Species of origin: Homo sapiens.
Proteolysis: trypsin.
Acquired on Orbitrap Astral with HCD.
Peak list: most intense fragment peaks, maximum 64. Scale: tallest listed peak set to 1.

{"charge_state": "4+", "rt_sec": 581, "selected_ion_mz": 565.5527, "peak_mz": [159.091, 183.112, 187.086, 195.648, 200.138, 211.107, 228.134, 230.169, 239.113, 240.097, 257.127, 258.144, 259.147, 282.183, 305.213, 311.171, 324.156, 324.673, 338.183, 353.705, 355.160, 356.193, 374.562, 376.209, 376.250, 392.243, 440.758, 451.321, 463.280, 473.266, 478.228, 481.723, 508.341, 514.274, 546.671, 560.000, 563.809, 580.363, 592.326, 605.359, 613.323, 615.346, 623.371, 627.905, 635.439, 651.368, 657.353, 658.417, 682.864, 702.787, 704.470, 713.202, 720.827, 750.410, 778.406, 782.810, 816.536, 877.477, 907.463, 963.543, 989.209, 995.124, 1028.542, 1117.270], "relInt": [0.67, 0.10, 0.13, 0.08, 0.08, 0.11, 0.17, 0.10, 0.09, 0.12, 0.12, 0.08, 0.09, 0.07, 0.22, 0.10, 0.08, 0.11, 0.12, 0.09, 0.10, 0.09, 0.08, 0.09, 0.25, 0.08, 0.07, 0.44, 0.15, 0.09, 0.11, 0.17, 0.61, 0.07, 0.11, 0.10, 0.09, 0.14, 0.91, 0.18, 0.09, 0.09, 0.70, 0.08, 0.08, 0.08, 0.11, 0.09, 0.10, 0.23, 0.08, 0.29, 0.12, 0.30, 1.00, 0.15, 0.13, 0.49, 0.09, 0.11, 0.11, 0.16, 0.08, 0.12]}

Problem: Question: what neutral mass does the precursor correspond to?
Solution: 2258.182 Da; that is (m/z − 1.00728) times 4.

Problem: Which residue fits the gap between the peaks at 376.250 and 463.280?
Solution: The observed gap, 87.030, agrees with the residue mass of serine (S), 87.032.

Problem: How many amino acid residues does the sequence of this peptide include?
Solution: Length: 15 residues.

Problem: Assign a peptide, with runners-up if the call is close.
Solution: (+304.21)-ASEWVQQVSGLM(+15.99)DGK(+304.21) - 99%

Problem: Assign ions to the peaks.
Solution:
immonium W: 159.091
internal VQ-28: 200.138
internal VQ: 228.134
internal QQ: 257.127
internal SGL: 258.144
intact tag: 305.213
internal VQQ: 356.193
b1: 376.250
y1: 451.321
b2: 463.280
y2: 508.341
y7(2+): 514.274
y8(2+): 563.809
b3: 592.326
y3-18: 605.359
y3: 623.371
y10-18(2+): 682.864
a4: 750.410
b4: 778.406
b5: 877.477
y7-64: 963.543

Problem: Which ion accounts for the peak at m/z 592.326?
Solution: You are looking at b3 at m/z 592.326, which corresponds to the first 3 residues (ASE), charge 1+.

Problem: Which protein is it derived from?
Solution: Alanine--tRNA ligase, cytoplasmic (AARS1, P49588), residues 916 to 930.

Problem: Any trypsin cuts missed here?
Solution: Zero.